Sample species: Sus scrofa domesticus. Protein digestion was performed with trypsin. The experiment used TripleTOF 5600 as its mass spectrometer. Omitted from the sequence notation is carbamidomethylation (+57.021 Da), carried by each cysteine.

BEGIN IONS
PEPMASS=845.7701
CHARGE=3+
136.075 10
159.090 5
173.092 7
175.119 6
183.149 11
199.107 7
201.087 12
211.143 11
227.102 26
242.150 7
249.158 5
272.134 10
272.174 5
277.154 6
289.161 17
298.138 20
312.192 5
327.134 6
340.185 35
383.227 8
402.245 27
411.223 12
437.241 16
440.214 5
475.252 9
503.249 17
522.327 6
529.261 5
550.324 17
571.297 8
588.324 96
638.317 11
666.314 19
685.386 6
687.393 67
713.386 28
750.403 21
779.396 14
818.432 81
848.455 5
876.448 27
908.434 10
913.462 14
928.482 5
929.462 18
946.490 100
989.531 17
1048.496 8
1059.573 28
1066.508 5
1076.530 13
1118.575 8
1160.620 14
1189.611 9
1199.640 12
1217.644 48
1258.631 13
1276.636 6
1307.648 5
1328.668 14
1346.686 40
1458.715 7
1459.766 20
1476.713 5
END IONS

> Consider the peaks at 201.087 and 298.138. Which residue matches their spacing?
The step is 97.051; proline (P) has residue mass 97.053 and matches it.

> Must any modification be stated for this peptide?
None to report.

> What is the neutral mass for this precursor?
2534.288 Da, where the mass equals 3 times (m/z − 1.00728).

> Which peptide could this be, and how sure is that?
AEPLPEIYYIEGTLQMVWINR
Reliability: 0.99

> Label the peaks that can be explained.
175.119 y1 | 289.161 y2 | 402.245 y3 | 588.324 y4 | 687.393 y5 | 818.432 y6 | 946.490 y7 | 1059.573 y8 | 1160.620 y9 | 1217.644 y10 | 1346.686 y11 | 1459.766 y12 | 201.087 b2 | 298.138 b3 | 411.223 b4 | 750.403 b7 | 913.462 b8 | 1076.530 b9 | 1189.611 b10 | 1476.713 b13 | 272.134 y2-NH3 | 571.297 y4-NH3 | 929.462 y7-NH3 | 1199.640 y10-H2O | 1328.668 y11-H2O | 1458.715 b13-H2O | 173.092 a2 | 383.227 a4 | 183.149 int. PL-CO | 199.107 int. EP-CO | 211.143 int. PL | 227.102 int. EP | 242.150 int. LQ | 249.158 int. IY-CO | 277.154 int. IY | 327.134 int. YY | 340.185 int. EPL | 437.241 int. EPLP | 440.214 int. IYY | 503.249 int. PEIY | 550.324 int. PLPEI | 666.314 int. PEIYY | 713.386 int. PLPEIY | 779.396 int. PEIYYI | 136.075 imm. Y | 159.090 imm. W

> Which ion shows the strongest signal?
You are looking at y7 at m/z 946.490, which corresponds to the last 7 residues (QMVWINR), charge 1+.

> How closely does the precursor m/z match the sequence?
We calculate m/z 845.7699, so the error is +0.2 ppm.